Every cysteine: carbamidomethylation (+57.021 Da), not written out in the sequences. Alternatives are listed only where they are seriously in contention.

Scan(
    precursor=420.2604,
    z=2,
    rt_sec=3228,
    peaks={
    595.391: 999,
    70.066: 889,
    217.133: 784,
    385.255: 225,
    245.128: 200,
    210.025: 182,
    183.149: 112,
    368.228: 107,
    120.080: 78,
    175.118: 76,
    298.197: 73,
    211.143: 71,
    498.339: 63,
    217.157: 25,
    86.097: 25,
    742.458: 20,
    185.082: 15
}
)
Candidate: PFPLPLR (confidence 0.99)
PTMs: none | Formula: C42H66N10O8 | Monoisotopic mass: 838.5065 Da | Share of listed intensity explained: 94% | Bond coverage: 5 of 6 | Organism: Amycolatopsis mediterranei | Observed mass: 838.506 Da | Residues whose order the peaks leave open: P5-L6
Identified fragments: P immonium at 70.066, L/I immonium at 86.097, F immonium at 120.080, y1+ at 175.118, internal PL-CO at 183.149, internal PL at 211.143, a2+ at 217.133, b2+ at 245.128, y5++ at 298.197, y3-NH3+ at 368.228, y3+ at 385.255, y4+ at 498.339, y5+ at 595.391, y6+ at 742.458

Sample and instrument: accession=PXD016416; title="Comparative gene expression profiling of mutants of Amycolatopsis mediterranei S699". The sample derives from Amycolatopsis mediterranei S699. Cells lysed in SDS/DTT buffer with heat-freeze cycles and bead beating, acetone/TCA precipitation, trypsin digestion (in-solution or in-gel), nanoLC C18 reversed-phase with data-dependent MS/MS on an Orbitrap. Sample conditions: material: cells. The digesting enzyme was trypsin. Spectra were acquired on Q Exactive.